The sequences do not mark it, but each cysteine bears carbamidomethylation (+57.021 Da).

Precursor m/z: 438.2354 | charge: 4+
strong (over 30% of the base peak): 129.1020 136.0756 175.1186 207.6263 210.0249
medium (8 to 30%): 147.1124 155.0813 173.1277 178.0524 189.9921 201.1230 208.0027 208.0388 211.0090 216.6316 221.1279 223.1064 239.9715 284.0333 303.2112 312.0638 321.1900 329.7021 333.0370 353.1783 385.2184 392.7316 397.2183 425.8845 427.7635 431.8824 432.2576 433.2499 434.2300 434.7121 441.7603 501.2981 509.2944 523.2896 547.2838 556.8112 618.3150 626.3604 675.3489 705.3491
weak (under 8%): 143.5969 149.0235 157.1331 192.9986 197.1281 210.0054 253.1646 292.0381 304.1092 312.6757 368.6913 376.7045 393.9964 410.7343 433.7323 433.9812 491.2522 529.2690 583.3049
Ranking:
* LRKENQIYSADEKR, probability 0.99
Theoretical neutral mass: 1748.9169 Da
Bonds covered: 9 of 13
Ion assignments:
* 136.0756 = immonium Y
* 143.5969 = y2-NH3++
* 175.1186 = y1
* 207.6263 = y3-H2O++
* 216.6316 = y3++
* 253.1646 = b2-NH3
* 303.2112 = y2
* 312.6757 = b5-NH3++
* 321.1900 = b5++
* 353.1783 = y6++
* 376.7045 = b6-NH3++
* 385.2184 = b6++
* 432.2576 = y3
* 433.2499 = b7-NH3++
* 433.7323 = parent-H2O++++
* 433.9812 = parent-NH3++++
* 434.2300 = parent-NH3++++ isotope
* 434.7121 = y7++
* 441.7603 = b7++
* 491.2522 = y8++
* 523.2896 = b8++
* 529.2690 = y4-H2O
* 547.2838 = y4
* 618.3150 = y5
* 705.3491 = y6

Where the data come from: Organisms in this study: Homo sapiens and Mus musculus. Protease: trypsin. The instrument in this experiment was Q Exactive.